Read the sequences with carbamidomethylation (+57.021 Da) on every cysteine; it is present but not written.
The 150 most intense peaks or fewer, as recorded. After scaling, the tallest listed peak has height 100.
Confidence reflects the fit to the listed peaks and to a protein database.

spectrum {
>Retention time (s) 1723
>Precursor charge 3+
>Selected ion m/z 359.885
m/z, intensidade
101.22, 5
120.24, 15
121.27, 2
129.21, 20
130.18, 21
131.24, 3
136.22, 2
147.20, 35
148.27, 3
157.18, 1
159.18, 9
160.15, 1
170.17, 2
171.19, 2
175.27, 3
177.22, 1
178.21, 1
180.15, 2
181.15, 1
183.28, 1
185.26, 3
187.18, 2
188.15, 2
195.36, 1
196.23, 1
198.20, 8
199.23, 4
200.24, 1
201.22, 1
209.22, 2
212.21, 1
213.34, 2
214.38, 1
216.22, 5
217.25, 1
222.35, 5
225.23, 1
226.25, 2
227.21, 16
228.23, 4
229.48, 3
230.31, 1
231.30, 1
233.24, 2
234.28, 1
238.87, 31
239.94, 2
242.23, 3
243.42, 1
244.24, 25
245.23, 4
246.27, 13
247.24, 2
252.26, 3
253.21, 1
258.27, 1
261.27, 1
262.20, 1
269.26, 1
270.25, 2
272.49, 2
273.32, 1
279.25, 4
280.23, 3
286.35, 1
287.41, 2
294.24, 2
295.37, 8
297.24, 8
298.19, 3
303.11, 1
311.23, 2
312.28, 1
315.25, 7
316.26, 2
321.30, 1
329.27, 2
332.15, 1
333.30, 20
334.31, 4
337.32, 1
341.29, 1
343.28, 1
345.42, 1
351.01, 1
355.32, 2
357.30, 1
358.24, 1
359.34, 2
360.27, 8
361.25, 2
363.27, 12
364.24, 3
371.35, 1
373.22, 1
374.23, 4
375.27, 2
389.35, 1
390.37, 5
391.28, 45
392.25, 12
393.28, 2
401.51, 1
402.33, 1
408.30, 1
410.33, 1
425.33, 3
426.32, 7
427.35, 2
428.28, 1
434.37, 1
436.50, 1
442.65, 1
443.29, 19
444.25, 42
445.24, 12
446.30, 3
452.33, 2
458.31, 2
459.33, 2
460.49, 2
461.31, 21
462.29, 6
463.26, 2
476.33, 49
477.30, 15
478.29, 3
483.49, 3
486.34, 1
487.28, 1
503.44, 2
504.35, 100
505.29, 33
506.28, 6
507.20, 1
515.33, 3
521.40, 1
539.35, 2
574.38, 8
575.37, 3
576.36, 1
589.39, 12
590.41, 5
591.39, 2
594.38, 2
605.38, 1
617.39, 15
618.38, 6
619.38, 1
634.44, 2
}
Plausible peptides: {"SRFLIQSVK": "low, 60%"}
Annotation:
mz,ion
373.22,b6++
444.25,y4-NH3

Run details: Peptide fragmentation: HCD. Source: synthetic peptides.